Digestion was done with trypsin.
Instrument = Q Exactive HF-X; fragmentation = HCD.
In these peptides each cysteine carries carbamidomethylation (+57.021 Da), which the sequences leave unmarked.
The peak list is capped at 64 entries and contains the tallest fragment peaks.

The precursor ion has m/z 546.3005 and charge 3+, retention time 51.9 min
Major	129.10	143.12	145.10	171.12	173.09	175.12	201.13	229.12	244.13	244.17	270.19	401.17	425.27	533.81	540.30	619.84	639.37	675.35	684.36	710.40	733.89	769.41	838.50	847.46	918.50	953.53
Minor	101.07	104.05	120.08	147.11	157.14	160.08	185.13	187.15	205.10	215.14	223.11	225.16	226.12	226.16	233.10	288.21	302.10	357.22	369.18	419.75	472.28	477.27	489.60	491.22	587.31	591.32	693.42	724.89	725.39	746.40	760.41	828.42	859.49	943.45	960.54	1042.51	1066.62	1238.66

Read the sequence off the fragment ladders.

A precursor at m/z 546.3005 with charge 3+ means a neutral mass of 1635.880 Da.

y ions in order from the C-terminus, measured from water plus a proton (19.018):
y1 175.12: +156.10 = R
y2 288.21: +113.09 = L/I
y3 425.27: +137.06 = H
y4 540.30: +115.03 = D
y5 639.37: +99.07 = V
y6 710.40: +71.03 = A
y7 838.50: +128.10 = K
y8 953.53: +115.03 = D
y9 1066.62: +113.09 = L/I
y11 1238.66: +172.04 = tentatively D + G, order unknown
Last y ion to MH+: 398.23 = a gap, not read here

With a proton (1.007) as the starting point, the b ladder from the N-terminus reads:
b2 171.12: +170.11 = tentatively A + V, or G + L/I, order unknown
b3 270.19: +99.07 = V

Joining the ladders at b 270.19 and y 1238.66: 129.04 = E

Partial sequence: <170.11>VE<172.04>LDKAVDHLR. Mass does not tell L from I, so L stands for either.

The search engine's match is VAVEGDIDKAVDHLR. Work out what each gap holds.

170.11 Da is VA, whose residues add up to 170.106.
172.04 Da is GD, whose residues add up to 172.048.
Its calculated mass is 1635.858 Da, and the precursor gives 1635.880.

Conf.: 99%
What each peak is:
175.12,y1
288.21,y2
425.27,y3
540.30,y4
639.37,y5
710.40,y6
838.50,y7
419.75,y7^2
953.53,y8
477.27,y8^2
1066.62,y9
533.81,y9^2
591.32,y10^2
1238.66,y11
619.84,y11^2
733.89,y13^2
489.60,y13^3
769.41,y14^2
171.12,b2
270.19,b3
675.35,b13^2
724.89,y13-H2O^2
725.39,y13-NH3^2
760.41,y14-H2O^2
143.12,a2
201.13,internal-VE-CO
229.12,internal-VE
244.13,internal-DK
302.10,internal-EGD
401.17,internal-VEGD